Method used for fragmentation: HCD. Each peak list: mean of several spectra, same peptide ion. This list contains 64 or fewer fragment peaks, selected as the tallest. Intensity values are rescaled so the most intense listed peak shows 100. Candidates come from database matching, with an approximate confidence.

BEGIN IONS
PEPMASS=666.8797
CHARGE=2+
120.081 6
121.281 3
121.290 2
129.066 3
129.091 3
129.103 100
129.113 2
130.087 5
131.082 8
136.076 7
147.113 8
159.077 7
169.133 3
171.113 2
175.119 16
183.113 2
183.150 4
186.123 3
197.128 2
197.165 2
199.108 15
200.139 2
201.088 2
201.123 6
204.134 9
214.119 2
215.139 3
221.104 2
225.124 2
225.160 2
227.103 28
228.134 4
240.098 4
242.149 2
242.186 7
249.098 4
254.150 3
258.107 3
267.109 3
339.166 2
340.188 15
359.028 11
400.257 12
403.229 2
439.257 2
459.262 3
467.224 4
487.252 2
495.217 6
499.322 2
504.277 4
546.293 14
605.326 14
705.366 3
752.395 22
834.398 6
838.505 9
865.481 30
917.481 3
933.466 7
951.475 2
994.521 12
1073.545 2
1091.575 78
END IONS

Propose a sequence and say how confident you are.
LKPELFTTVER [0.99]

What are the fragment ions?
120.081 imm(F), 129.113 imm(R), 175.119 y_1, 225.160 b_2-17, 242.186 b_2, 340.188 internal-PEL, 403.229 y_3, 487.252 y_4-17, 504.277 y_4, 546.293 y_9^2, 605.326 y_5, 752.395 y_6, 865.481 y_7, 994.521 y_8, 1091.575 y_9

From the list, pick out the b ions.
b2.